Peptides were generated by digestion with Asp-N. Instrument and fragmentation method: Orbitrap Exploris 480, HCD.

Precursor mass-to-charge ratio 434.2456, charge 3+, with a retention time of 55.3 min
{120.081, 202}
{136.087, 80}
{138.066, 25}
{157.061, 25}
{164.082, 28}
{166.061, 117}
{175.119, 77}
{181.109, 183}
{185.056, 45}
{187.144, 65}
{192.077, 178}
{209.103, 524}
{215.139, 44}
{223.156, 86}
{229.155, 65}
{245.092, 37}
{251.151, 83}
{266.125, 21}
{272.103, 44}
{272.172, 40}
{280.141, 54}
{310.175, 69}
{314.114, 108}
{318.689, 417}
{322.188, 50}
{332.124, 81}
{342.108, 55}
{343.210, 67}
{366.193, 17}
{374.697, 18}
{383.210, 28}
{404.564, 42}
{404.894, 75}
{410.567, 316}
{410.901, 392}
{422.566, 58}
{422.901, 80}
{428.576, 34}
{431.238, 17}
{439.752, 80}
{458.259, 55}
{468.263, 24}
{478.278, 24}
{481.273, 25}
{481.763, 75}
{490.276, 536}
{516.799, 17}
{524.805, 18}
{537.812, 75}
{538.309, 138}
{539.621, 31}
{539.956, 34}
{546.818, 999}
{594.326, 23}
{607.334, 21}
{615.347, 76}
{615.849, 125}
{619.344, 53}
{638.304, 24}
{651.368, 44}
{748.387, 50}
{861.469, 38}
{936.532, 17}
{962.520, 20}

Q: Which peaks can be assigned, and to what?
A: 175.119 y1 +R; 272.172 y2 +P; 343.210 y3 +A; 318.689 y5++ +HR; 383.210 y6++ +E; 439.752 y7++ +L; 490.276 y8++ +T; 546.818 y9++ +L; 615.347 y10++ +H; 410.567 y10+++; 209.103 b2 +AH; 322.188 b3 +L; 619.344 y5-NH3; 310.175 y5-NH3++; 748.387 y6-NH3; 374.697 y6-NH3++; 861.469 y7-NH3; 431.238 y7-NH3++; 962.520 y8-NH3; 481.273 y8-H2O++; 481.763 y8-NH3++; 537.812 y9-H2O++; 538.309 y9-NH3++; 181.109 a2; 187.144 internal LT-CO; 215.139 internal LT; 223.156 internal HL-CO; 251.151 internal HL; 410.901 y10+++ 13C

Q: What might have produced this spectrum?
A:
1. AHLTLEHRAPR: very strong